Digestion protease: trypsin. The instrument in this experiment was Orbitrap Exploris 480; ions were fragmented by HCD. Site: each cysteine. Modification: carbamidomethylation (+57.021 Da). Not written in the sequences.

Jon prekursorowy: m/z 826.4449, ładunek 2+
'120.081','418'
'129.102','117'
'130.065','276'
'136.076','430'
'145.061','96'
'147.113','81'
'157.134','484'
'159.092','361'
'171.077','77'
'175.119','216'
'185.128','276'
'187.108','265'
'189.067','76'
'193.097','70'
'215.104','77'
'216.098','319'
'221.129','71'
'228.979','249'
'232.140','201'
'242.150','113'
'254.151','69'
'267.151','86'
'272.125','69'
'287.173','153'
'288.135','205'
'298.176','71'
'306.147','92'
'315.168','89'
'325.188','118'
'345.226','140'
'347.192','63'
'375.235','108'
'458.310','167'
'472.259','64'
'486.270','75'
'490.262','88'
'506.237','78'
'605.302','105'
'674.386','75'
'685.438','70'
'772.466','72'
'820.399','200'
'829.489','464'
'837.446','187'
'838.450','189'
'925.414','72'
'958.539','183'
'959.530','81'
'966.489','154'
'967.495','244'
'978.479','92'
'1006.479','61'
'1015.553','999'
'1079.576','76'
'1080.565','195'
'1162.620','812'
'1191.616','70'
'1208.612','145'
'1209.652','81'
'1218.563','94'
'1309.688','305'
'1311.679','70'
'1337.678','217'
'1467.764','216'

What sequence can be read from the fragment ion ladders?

The precursor ion (m/z 826.4449, charge 2+) has a neutral mass of 1650.875 Da.

y ladder (C-terminus first), start = water + proton (19.018):
y1 175.119: +156.101 = R
y2 232.140: +57.021 = G
y3 345.226: +113.086 = L/I
y4 458.310: +113.084 = L/I
y6 685.438: +227.128 = a gap that fits A + R, or L/I + N, or Q + V (order open)
y7 772.466: +87.028 = S
y8 829.489: +57.023 = G
y9 958.539: +129.050 = E
y10 1015.553: +57.014 = G
y11 1162.620: +147.067 = F
y12 1309.688: +147.068 = F
y14 1467.764: +158.076 = a gap that fits A + S, or G + T (order open)
Step from the last y ion to MH+: 184.12 = a gap that fits A + L/I (order open)

b-ion series, N-terminus onward, starting at 1.007 (a proton):
b2 185.128: +184.121 = a gap that fits A + L/I (order open)
b3 242.150: +57.022 = G
b5 490.262: +248.112 = a gap that fits F + T (order open)

Between the cleavages of b 242.150 and y 1309.688, by the precursor mass: 101.05 = T

Together the steps give <gap 184.121>GTFFGEGS<gap 227.128>LLGR, with each open stretch written as its mass. Leu and Ile weigh the same, so both are written L.

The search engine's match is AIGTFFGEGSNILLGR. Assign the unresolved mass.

184.121 Da is AI, whose residues add up to 184.121.
227.128 Da is NI, whose residues add up to 227.127.
Peptide mass: 1650.873 Da (calculated).

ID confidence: near certain, 99%
Annotation: 120.08 [imm. F]; 145.06 [int. GS]; 157.13 [a2]; 175.12 [y1]; 185.13 [b2]; 232.14 [y2]; 242.15 [b3]; 288.14 [int. GTF-H2O]; 306.15 [int. GTF]; 315.17 [int. SNI]; 325.19 [b4-H2O]; 345.23 [y3]; 458.31 [y4]; 472.26 [b5-H2O]; 490.26 [b5]; 685.44 [y6]; 772.47 [y7]; 829.49 [y8]; 958.54 [y9]; 1015.55 [y10]; 1162.62 [y11]; 1309.69 [y12]; 1467.76 [y14]